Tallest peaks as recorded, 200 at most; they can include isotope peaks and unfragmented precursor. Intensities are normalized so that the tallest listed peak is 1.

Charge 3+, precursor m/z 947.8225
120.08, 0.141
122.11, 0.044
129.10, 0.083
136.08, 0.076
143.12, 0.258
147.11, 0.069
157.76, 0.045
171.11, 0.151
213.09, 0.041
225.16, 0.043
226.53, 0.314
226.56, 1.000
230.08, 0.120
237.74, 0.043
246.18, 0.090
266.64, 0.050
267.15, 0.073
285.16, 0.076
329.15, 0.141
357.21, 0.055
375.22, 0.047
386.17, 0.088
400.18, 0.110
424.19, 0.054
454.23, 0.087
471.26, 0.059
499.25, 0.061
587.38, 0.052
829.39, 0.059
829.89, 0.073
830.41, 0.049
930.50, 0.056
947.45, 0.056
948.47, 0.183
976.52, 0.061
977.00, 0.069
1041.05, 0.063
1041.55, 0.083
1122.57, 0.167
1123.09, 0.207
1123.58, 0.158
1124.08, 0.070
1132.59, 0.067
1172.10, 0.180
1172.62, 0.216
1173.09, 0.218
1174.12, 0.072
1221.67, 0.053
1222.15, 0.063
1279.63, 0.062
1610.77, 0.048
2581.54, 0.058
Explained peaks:
147.11  y(1)
246.18  y(2)
375.22  y(3)
587.38  y(5)
930.50  y(8)
976.52  y(17)++
1041.05  y(18)++
1122.57  y(19)++
1172.10  y(20)++
171.11  b(2)
285.16  b(3)
400.18  b(4)
499.25  b(5)
129.10  y(1)-H2O
357.21  y(3)-H2O
267.15  b(3)-H2O
143.12  a(2)
471.26  a(5)
329.15  NDV internal
136.08  Imm-Y
1041.55  y(18)++ isotope
Peptide call: GINDVVYEQRPIPDISDDEVLVEVK (99%)
Modified residues: none
Chemical formula: C125H201N31O44
Mass error: +0.5 ppm
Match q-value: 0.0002
Source protein: Enoyl reductase (ER) domain-containing protein (FOMPIDRAFT_1022297, S8FR83)
Residues: 11-35
Observed mass: 2840.446 Da

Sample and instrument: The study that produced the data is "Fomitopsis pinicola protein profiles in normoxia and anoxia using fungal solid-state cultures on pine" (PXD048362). Sample from Fomitopsis pinicola. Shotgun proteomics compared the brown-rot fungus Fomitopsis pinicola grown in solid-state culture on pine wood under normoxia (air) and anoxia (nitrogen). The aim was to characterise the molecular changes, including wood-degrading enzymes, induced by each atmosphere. Proteolytic enzyme: trypsin. The instrument used was Orbitrap Exploris 480.